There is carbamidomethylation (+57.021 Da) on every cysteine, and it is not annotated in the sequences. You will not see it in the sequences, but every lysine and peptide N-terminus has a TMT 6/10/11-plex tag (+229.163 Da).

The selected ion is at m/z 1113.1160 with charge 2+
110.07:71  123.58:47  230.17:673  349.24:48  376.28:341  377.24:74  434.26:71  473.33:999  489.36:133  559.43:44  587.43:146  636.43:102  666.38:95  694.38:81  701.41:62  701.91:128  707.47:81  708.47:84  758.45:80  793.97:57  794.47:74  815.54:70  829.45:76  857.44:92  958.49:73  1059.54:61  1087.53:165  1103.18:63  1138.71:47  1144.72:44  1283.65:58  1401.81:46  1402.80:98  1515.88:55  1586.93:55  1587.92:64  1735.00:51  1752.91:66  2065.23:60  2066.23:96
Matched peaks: y1 +K (376.28), y2 +P (473.33), y9 (1138.71), b1 +F (377.24), b2 +G (434.26), b4 +PY (694.38), b5 +Y (857.44), b6 +T (958.49), b7 +E (1087.53), b9 +PV (1283.65), b14 (1752.91), a1 (349.24), a4 (666.38), a5 (829.45), a7 (1059.54), whole tag (230.17)
Plausible peptides:
1. FGPYYTEPVIAGLDPK [0.99]
Mods: only the fixed ones
Theoretical neutral mass: 2224.2186 Da
Precursor mass error: -0.5 ppm
Explained intensity: 63%
Backbone bonds with an ion: 9 of 15
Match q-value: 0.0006
Protein match: Proteasome subunit beta type-3 (PSMB3, P49720)
Neutral mass: 2224.217 Da
Order not fixed by the main ion series: P3-Y4, P8-V9, I10-D14

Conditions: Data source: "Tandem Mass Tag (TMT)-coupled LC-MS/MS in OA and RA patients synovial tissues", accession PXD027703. organism=Homo sapiens. Quantitative proteomics comparing synovial tissue from rheumatoid arthritis and osteoarthritis patients undergoing joint replacement. Patient samples were pooled into three groups per disease, TMT-labelled, combined into one multiplex and fractionated by high pH reversed phase; each run is one fraction of the mixed sample. Conditions of this sample: run type: fraction series; material: synovial tissue; mixed groups: rheumatoid arthritis pools and osteoarthritis pools; extract: high pH reversed-phase peptide fraction. For digestion, trypsin was used. Acquired on Q Exactive with HCD.